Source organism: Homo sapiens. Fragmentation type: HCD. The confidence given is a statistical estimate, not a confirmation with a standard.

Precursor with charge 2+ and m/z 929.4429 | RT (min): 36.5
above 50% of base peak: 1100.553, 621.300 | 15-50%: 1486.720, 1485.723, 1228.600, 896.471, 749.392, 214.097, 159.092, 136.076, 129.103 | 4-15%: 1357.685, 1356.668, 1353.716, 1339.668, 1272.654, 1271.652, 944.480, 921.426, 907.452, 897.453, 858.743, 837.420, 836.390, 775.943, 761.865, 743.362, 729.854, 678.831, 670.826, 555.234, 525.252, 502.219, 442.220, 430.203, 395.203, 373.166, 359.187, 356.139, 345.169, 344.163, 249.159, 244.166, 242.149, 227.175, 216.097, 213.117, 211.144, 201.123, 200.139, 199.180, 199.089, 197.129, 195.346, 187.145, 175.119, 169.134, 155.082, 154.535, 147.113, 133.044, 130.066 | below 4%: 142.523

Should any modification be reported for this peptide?
Negative.

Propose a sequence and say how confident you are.
WWEQQGFFKPEYGR
P(correct): 99%

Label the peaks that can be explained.
mz,ion
175.12,y1 +R
395.20,y3 +YG
621.30,y5 +PE
749.39,y6 +K
896.47,y7 +F
1100.55,y9 +GF
1228.60,y10 +Q
1356.67,y11 +Q
678.83,y11++
1485.72,y12 +E
743.36,y12++
836.39,y13++ +W
373.17,b2 +WW
345.17,a2
136.08,immonium Y
159.09,immonium W
1486.72,y12 isotope

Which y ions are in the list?
y1, y3, y5, y6, y7, y9, y10, y11, y12 and y13.

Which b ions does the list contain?
b2.

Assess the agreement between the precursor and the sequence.
Theory gives m/z 929.4390; the error is then +4.2 ppm.